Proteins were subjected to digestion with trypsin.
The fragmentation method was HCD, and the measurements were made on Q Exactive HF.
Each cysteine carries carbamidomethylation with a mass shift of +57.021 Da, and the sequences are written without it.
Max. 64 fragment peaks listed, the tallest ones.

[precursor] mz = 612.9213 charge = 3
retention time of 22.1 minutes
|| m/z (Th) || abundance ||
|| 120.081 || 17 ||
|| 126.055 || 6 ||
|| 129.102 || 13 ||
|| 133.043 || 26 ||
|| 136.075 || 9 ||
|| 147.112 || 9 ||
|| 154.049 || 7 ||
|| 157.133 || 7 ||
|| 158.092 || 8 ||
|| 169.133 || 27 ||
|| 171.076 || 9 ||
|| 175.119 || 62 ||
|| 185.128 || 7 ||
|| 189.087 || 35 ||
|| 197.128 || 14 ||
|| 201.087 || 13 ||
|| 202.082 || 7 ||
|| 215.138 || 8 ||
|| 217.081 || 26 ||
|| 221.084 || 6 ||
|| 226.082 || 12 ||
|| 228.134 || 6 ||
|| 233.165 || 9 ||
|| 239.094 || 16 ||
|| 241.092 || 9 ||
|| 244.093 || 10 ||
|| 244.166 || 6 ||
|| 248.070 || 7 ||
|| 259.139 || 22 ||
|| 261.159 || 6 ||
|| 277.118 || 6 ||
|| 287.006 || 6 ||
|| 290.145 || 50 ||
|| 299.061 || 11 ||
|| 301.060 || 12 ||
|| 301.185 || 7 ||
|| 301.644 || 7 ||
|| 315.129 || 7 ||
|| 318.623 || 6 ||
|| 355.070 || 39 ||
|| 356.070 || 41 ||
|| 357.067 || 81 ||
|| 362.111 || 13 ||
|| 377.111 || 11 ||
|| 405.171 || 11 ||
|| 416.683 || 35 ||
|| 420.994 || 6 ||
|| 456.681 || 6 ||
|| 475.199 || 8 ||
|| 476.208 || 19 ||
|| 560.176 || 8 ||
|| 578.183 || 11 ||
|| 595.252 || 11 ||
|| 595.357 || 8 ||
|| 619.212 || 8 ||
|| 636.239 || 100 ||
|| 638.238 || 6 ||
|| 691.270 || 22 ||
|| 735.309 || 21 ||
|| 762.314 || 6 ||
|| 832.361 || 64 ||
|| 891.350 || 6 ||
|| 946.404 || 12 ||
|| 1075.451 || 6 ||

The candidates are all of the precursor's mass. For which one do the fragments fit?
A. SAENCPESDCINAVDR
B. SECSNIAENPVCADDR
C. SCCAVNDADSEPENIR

It is B, SECSNIAENPVCADDR.

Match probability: 0.99
Interpreted peaks:
- 133.043: Imm-C(cam)
- 157.133: internal IA-28
- 158.092: y1-17
- 169.133: internal PV-28
- 175.119: y1
- 185.128: internal IA
- 189.087: a2
- 197.128: internal PV
- 201.087: internal AE
- 202.082: internal SN
- 217.081: b2
- 226.082: internal EN-18
- 228.134: internal NI
- 244.093: internal EN
- 248.070: internal CS
- 290.145: y2
- 315.129: internal AEN
- 318.623: y5^2+
- 362.111: internal CSN
- 377.111: b3
- 405.171: y3
- 416.683: y7^2+
- 475.199: internal CSNI
- 476.208: y4
- 560.176: b5-18
- 578.183: b5
- 619.212: y5-17
- 636.239: y5
- 691.270: b6
- 735.309: y6
- 762.314: b7
- 832.361: y7
- 891.350: b8
- 946.404: y8
- 1075.451: y9